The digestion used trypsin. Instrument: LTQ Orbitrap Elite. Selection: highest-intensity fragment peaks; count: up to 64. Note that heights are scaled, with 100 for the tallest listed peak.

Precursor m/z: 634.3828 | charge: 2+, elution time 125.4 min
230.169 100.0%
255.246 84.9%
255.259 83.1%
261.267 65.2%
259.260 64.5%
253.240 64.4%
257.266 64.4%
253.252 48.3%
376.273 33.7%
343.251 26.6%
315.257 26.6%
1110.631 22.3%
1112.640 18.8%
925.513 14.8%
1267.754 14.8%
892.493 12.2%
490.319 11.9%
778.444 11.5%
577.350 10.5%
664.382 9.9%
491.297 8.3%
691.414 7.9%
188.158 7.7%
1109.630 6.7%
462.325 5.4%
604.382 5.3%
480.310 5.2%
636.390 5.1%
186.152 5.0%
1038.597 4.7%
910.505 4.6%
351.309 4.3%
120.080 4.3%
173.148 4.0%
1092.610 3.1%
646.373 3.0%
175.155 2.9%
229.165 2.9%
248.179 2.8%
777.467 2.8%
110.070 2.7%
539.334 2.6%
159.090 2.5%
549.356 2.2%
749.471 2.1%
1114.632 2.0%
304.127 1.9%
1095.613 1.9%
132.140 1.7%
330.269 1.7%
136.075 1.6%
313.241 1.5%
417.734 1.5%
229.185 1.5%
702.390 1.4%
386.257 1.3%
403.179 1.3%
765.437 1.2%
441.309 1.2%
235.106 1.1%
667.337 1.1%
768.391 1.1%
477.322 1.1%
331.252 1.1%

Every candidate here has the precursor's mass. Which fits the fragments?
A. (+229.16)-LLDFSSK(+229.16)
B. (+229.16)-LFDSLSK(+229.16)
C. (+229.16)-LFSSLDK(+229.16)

The answer is (+229.16)-LFSSLDK(+229.16), option C. Matched b and y fragment ions: 4 for A, 6 for B and 12 for C.

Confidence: 99%
Peaks accounted for:
- 120.080: F immonium
- 230.169: intact tag
- 315.257: a1
- 343.251: b1
- 376.273: y1
- 403.179: int SSLD
- 462.325: a2
- 490.319: b2
- 491.297: y2
- 549.356: a3
- 577.350: b3
- 604.382: y3
- 636.390: a4
- 646.373: b4-H2O
- 664.382: b4
- 691.414: y4
- 749.471: a5
- 777.467: b5
- 778.444: y5
- 892.493: b6
- 925.513: y6
- 1267.754: p